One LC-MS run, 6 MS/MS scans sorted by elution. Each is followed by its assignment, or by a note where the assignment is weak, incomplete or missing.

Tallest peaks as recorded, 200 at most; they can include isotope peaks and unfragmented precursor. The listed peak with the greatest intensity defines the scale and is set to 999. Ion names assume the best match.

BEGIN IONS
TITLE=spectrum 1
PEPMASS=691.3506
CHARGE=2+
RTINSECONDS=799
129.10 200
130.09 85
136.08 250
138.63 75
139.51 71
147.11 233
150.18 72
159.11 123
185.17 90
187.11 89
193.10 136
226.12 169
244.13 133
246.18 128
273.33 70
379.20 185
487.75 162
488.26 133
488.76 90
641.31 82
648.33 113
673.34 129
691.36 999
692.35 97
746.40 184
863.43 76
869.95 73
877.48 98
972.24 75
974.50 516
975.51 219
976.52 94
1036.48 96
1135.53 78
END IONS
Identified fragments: {"147.11": "y1 +K", "246.18": "y2 +V", "746.40": "y6", "974.50": "y8 +PM", "487.75": "y8(2+)", "641.31": "y11(2+) +SGY", "187.11": "b2 +VS", "244.13": "b3 +G", "1135.53": "b10", "129.10": "y1-H2O", "130.09": "y1-NH3", "226.12": "b3-H2O", "159.11": "a2", "136.08": "immonium Y", "488.26": "y8(2+) 13C", "488.76": "y8(2+) 13C2", "975.51": "y8 13C", "976.52": "y8 13C2"}
Sequence: VSGYPMKENEVK isolated at M+1
Assignment confidence: secure
Competing matches: nothing close
Modifications: none | Intensity explained: 55% | Source protein: tRNA threonylcarbamoyladenosine dehydratase 1 (TCD1, P38756) | Residues: 301-312 | Observed mass: 1380.687 Da (M+1 peak)

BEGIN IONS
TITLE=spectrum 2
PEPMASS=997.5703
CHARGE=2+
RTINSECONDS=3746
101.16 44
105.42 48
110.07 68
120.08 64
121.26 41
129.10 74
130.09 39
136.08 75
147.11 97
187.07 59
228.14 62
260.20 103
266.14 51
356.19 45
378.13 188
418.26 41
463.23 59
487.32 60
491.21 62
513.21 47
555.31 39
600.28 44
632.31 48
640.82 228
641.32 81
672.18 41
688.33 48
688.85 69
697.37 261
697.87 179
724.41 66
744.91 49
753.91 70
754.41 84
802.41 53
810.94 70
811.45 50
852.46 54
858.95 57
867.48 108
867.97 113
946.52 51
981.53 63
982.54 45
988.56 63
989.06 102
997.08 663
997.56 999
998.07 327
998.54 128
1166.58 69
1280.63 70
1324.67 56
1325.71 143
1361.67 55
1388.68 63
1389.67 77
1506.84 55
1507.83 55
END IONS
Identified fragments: {"147.11": "y1 +K", "260.20": "y2 +I", "487.32": "y4 +NI", "724.41": "b7", "852.46": "b8 +Q", "1166.58": "b11 +EAN", "1280.63": "b12 +N", "640.82": "b12(2+)", "697.37": "b13(2+) +L", "753.91": "b14(2+) +L", "810.94": "b15(2+) +N", "867.48": "b16(2+) +I", "129.10": "y1-H2O", "130.09": "y1-NH3", "632.31": "b12-NH3(2+)", "688.85": "b13-NH3(2+)", "744.91": "b14-H2O(2+)", "802.41": "b15-NH3(2+)", "858.95": "b16-NH3(2+)", "988.56": "precursor-NH3(2+)", "228.14": "int(NI)", "641.32": "b12(2+) 13C", "697.87": "b13(2+) 13C", "754.41": "b14(2+) 13C", "811.45": "b15(2+) 13C", "989.06": "precursor-NH3(2+) 13C"}
Sequence: RPSVGNIQEANNLLNIIK isolated at M+1
Assignment confidence: secure
Competing matches: nothing close
Modifications: none | Intensity explained: 36% | Source protein: Small ribosomal subunit protein bS1m (MRP51, Q02950) | Residues: 325-342 | Observed mass: 1993.126 Da (M+1 peak)

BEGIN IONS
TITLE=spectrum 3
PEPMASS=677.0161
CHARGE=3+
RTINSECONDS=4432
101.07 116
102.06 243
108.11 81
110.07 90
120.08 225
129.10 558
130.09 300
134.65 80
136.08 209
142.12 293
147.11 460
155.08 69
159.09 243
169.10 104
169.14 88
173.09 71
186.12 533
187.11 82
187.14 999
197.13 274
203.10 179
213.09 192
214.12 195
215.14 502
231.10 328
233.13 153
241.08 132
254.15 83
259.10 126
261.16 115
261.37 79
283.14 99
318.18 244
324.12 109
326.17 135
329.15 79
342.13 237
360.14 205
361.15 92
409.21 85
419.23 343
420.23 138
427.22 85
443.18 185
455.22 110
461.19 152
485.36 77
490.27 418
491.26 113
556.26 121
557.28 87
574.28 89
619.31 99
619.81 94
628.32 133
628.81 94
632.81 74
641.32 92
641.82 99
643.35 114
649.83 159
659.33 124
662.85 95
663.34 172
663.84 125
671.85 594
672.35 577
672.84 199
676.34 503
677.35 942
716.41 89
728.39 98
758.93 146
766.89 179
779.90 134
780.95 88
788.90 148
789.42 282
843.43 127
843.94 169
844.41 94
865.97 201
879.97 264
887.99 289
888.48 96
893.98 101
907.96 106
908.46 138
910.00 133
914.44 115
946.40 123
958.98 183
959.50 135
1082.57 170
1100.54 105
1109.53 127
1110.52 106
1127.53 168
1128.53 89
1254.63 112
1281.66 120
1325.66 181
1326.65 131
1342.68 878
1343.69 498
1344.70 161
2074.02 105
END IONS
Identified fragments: none
Sequence: unassigned
Observed mass: 2028.026 Da

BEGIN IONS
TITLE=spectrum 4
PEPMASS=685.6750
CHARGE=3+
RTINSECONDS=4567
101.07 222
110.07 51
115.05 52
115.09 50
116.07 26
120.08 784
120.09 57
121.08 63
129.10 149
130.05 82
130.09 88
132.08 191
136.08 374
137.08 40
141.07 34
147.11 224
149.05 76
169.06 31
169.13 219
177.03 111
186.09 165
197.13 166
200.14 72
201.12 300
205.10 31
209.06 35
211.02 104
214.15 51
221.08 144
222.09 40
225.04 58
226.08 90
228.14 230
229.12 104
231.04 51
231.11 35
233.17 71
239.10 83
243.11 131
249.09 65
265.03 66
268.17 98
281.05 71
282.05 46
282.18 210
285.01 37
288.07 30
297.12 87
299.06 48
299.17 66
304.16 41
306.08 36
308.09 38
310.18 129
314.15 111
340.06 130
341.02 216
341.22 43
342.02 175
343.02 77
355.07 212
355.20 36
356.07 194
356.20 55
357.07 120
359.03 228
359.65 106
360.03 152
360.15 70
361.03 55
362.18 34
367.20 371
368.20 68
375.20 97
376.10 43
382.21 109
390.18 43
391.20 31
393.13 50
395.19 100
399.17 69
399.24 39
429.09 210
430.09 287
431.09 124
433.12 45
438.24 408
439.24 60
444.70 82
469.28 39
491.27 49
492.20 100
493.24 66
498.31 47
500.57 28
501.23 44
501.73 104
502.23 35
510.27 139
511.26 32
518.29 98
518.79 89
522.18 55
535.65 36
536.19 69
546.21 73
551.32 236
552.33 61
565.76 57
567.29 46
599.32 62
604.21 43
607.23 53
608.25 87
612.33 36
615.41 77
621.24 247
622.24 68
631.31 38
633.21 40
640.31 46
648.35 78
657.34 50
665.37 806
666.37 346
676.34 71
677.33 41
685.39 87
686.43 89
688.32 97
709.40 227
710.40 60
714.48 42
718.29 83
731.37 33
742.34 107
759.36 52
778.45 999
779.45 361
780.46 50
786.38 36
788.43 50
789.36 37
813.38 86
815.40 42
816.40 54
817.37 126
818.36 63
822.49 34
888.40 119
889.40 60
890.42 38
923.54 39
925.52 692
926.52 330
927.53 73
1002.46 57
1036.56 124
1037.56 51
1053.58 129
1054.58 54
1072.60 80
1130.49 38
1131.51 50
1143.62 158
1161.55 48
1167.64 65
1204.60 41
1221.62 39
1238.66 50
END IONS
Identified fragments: none
Sequence: none found
Observed mass: 2054.003 Da

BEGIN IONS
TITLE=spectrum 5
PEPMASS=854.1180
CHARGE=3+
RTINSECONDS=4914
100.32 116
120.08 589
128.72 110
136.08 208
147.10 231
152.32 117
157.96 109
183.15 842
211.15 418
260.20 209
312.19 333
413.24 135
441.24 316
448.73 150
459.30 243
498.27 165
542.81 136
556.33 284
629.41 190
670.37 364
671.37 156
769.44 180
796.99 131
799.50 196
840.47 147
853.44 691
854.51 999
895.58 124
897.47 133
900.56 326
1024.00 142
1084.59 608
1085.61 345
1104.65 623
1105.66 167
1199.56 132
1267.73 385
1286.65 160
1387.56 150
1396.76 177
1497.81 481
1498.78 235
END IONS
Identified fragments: {"556.33": "y5", "670.37": "y6 +N", "769.44": "y7 +V", "840.47": "y8 +A", "1084.59": "y10 +PF", "542.81": "y10(2+)", "1286.65": "y12 +SD", "120.08": "immonium F", "671.37": "y6 13C"}
Sequence: QVETNLQTVFISDPFAVNPVNAR isolated at M+1
Assignment confidence: probable
Competing matches: nothing close
Modifications: none | Intensity explained: 22% | Source protein: DNA-directed RNA polymerase, mitochondrial (RPO41, P13433) | Residues: 1129-1151 | Observed mass: 2559.332 Da (M+1 peak)

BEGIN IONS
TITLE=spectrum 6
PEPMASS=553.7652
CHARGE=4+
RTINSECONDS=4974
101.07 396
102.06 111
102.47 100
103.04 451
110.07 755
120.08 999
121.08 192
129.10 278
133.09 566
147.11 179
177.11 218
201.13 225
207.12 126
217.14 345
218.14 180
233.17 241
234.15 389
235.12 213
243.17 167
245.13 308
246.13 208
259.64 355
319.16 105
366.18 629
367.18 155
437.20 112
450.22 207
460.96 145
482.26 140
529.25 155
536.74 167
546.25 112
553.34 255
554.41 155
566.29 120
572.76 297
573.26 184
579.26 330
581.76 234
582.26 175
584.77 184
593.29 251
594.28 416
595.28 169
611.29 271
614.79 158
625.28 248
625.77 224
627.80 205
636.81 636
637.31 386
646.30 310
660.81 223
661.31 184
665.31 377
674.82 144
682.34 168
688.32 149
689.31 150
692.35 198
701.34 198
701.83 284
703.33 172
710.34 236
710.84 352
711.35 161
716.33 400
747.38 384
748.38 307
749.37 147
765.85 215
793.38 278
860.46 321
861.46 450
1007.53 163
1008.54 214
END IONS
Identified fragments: none
Sequence: no confident match
Observed mass: 2211.032 Da

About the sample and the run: organism=Saccharomyces cerevisiae. Recorded for this sample: material: mitochondria; genotype: fmp40 deletion; method: Orbitrap Exploris 480, DDA positive mode. For digestion, trypsin was used. Acquired with HCD fragmentation.